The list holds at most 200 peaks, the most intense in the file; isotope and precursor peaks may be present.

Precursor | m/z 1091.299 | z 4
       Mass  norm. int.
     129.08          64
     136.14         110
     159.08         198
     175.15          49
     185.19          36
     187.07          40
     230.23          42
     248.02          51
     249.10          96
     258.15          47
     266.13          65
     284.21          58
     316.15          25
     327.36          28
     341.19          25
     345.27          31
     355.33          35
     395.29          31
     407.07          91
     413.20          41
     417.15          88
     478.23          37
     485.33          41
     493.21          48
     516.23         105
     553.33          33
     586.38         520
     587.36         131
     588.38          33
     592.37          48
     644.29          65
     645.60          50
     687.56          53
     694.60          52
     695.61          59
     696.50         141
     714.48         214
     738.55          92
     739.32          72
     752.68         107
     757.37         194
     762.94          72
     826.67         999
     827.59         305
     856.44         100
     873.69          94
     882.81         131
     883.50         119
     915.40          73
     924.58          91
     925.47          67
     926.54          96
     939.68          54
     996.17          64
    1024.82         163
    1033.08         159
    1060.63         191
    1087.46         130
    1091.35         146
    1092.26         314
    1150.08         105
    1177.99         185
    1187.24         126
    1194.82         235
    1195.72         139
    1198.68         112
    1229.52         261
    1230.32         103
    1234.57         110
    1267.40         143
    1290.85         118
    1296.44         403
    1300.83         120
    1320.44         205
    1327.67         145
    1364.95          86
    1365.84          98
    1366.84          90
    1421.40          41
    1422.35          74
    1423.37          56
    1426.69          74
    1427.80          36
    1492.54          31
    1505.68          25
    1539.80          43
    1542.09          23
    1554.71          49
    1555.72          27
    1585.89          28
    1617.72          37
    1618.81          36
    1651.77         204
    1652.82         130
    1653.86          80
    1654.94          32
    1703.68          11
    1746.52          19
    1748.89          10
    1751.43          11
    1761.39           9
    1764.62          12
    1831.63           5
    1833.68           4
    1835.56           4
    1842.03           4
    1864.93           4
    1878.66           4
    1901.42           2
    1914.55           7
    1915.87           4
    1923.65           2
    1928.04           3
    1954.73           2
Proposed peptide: QHEDFVWLHDTLIETTDYAGLIIPPAPTKPDFDGPREK [probable]
Monoisotopic mass: 4361.1645 Da; Intensity explained: 36%; Backbone bonds with an ion: 13 of 37; Species: Homo sapiens; Precursor neutral mass: 4361.167 Da; Residues the ladder does not order: Q1-H2, D4-H9, D10-L12, E14-T15, T16-A19, P25-K29, P30-D33, G34-K38
Assigned peaks: y5+ at 586.38; y9+ at 1060.63; y14+ at 1554.71; y15++ at 826.67; y17++ at 939.68; y18++ at 996.17; y19++ at 1024.82; y25++ at 1364.95; y26++ at 1421.40; y29++ at 1585.89; b2+ at 266.13; b3+ at 395.29; b15+ at 1864.93; y1-H2O+ at 129.08; y2-H2O+ at 258.15; b2-NH3+ at 249.10; b4-NH3+ at 493.21; b13-NH3+ at 1617.72; b22-H2O++ at 1290.85; b14++ or y16++ at 882.81; b20-H2O++ or b20-NH3++ at 1177.99; b21-NH3++ or b21-H2O++ at 1234.57; y15+ or b29++ at 1651.77; imm. Y at 136.14; imm. W at 159.08; y5+ isotope at 587.36; y14+ isotope at 1555.72; b13-NH3+ isotope at 1618.81

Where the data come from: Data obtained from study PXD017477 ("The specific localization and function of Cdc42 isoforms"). The origin of the sample is Homo sapiens. The study asks whether the two splice isoforms of CDC42, the ubiquitous (CDC42u) and the brain isoform (CDC42b), bind different partners. GFP-tagged constitutively active forms of each isoform, and a GFP-only control, were expressed in HEK cells and pulled down with GFP-Trap beads. Co-precipitated proteins were identified by LC-MS/MS with 4 replicates per condition. Enzyme: trypsin. Instrument: Orbitrap Fusion, HCD. Expect fragment mass errors of up to 0.5 m/z.